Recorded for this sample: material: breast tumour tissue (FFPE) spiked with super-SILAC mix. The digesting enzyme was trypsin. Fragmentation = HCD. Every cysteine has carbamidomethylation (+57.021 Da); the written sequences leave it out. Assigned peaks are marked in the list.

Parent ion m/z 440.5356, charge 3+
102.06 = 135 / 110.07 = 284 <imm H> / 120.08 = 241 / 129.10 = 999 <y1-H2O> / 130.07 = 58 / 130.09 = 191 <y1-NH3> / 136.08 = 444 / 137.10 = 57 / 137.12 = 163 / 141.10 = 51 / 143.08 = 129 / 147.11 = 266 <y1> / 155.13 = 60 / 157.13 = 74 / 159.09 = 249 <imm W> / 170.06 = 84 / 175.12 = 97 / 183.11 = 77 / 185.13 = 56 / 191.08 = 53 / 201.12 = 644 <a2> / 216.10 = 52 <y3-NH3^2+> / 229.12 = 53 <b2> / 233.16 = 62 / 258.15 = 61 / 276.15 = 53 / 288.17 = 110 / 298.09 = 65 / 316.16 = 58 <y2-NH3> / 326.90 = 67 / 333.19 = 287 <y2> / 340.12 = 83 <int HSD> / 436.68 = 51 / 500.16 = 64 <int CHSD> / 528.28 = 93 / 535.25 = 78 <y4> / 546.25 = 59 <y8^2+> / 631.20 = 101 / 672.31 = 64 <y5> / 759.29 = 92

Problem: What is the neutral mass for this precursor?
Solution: In daltons, 1318.585, from (m/z − 1.00728) × 3.

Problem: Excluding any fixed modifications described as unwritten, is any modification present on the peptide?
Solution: No reportable modification.

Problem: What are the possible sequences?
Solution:
- DLKMCHSDWK: firm, 99%

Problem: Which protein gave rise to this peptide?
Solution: Collagen alpha-1(I) chain (COL1A1, P02452), residues 1261 to 1270.